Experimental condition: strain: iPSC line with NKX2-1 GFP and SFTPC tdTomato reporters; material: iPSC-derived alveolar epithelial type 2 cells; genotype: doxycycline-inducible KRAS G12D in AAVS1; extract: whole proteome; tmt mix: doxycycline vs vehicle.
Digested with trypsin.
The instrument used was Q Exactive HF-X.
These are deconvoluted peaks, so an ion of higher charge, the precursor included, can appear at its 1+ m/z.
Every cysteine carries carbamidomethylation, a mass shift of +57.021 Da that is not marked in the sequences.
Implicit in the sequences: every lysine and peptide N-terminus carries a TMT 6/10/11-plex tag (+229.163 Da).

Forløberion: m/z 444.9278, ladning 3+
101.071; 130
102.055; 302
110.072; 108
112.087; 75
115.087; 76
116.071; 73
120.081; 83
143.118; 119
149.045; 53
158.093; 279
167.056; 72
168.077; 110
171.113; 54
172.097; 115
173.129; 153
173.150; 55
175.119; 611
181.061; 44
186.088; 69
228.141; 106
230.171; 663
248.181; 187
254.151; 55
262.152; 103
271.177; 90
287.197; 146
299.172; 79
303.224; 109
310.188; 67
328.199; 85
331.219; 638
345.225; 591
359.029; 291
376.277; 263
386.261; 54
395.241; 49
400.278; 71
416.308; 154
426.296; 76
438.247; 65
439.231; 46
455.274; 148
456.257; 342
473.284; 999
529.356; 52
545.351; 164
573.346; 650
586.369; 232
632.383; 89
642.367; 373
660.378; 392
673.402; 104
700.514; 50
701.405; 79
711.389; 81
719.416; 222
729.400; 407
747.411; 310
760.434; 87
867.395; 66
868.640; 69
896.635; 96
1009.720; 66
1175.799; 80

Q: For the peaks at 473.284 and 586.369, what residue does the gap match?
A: The spacing of 113.085 matches leucine or isoleucine (L/I), whose residue mass is 113.084.

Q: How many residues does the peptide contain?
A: 10 amino acid residues.

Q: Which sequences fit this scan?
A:
1. TLESSIQGLR (near certain)

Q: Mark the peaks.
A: imm(Q) = 101.071, imm(E) = 102.055, imm(R-NH3) = 112.087, internal-GL-CO = 143.118, y1-NH3 = 158.093, internal-GL = 171.113, y1 = 175.119, internal-QG = 186.088, intact tag = 230.171, y7+++ = 254.151, y2-NH3 = 271.177, internal-IQG = 299.172, a1 = 303.224, y3-NH3 = 328.199, b1 = 331.219, y3 = 345.225, a2 = 416.308, b2-H2O = 426.296, y4-H2O = 455.274, y4-NH3 = 456.257, y4 = 473.284, a3 = 545.351, b3 = 573.346, y5 = 586.369, a4 = 632.383, b4-H2O = 642.367, b4 = 660.378, y6 = 673.402, a5 = 719.416, b5-H2O = 729.400, b5 = 747.411, y7 = 760.434